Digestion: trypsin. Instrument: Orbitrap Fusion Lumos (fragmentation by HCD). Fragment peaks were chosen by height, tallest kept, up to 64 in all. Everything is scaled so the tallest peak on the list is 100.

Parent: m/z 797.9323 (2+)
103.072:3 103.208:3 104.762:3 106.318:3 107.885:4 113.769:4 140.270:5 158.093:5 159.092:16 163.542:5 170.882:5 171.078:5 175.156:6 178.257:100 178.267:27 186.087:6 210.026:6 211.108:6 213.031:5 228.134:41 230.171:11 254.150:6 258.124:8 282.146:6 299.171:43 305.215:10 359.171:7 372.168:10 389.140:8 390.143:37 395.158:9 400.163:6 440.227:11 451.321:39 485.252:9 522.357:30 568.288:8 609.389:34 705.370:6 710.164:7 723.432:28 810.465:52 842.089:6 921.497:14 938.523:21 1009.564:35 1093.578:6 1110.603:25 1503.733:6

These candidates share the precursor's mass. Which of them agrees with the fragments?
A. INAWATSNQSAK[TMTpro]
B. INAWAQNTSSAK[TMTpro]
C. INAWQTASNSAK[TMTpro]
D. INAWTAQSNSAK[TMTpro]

D, sequence INAWTAQSNSAK[TMTpro]. How many b and y ions match? 8 for A, 7 for B, 9 for C and 11 for D.

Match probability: 0.99
Peak labels: int. NA-CO = 158.093, W immonium = 159.092, int. NA = 186.087, b2-NH3 = 211.108, b2 = 228.134, int. AW = 258.124, b3-NH3 = 282.146, b3 = 299.171, intact tag = 305.215, int. AWT = 359.171, int. NAW = 372.168, y1 = 451.321, b4 = 485.252, y2 = 522.357, b5-H2O = 568.288, y3 = 609.389, y4 = 723.432, y5 = 810.465, y6-NH3 = 921.497, y6 = 938.523, y7 = 1009.564, y8-NH3 = 1093.578, y8 = 1110.603